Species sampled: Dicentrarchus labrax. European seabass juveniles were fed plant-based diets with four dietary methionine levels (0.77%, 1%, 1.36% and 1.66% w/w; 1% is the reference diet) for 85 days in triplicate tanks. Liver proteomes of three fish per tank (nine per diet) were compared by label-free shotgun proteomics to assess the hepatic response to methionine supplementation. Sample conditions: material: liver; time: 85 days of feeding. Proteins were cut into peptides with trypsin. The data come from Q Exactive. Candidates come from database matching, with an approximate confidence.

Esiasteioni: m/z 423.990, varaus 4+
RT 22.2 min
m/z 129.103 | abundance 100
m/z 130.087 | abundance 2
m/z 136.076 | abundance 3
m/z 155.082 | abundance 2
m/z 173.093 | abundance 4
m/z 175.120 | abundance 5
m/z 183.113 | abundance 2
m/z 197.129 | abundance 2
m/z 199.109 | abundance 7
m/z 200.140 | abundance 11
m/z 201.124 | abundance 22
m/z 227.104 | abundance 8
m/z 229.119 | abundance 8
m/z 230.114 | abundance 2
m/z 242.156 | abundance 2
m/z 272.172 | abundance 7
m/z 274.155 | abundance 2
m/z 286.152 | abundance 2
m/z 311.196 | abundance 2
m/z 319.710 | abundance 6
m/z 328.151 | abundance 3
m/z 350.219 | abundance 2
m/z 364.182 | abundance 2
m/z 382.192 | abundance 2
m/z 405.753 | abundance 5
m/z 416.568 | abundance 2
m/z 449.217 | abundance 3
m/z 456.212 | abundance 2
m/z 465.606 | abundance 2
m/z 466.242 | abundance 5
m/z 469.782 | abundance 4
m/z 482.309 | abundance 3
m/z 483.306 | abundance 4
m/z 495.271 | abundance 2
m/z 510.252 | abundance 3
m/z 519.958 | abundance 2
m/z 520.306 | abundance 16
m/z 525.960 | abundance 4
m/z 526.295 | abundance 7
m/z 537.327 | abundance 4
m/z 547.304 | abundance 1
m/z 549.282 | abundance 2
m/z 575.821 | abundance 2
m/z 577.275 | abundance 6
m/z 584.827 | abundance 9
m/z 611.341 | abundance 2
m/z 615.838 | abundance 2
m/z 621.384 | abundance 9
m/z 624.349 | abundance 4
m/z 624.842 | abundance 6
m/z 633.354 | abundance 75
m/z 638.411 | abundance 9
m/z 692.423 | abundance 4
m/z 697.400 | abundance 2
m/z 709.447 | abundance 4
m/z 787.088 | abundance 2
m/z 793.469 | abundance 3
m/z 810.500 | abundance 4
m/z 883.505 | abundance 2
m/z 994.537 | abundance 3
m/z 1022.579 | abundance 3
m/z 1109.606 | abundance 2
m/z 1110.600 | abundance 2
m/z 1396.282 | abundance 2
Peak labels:
int TA-H2O	155.082
int TA	173.093
y1	175.120
int PE-CO	199.109
int AK	200.140
a2	201.124
int PE	227.104
b2	229.119
int TQ	230.114
y2	272.172
y5-NH3++	311.196
y5++	319.710
int PET	328.151
y7++	405.753
int PETQ	456.212
y8++	469.782
y9++	520.306
y10-H2O++	575.821
y10++	584.827
y5-NH3	621.384
y11-H2O++	624.349
y11-NH3++	624.842
y11++	633.354
y5	638.411
y6-NH3	692.423
y12++	697.400
y6	709.447
y7-NH3	793.469
y7	810.500
y9-NH3	1022.579
Peptide candidates: {"VEAKPETQTAPLRPR": "99%"}
Calculated monoisotopic mass: 1691.9319 Da; Share of listed intensity explained: 58%; Bond coverage: 11 of 14; Protein: G3BP stress granule assembly factor 2a (g3bp2a, A0A8C4F6K2); Observed mass: 1691.931 Da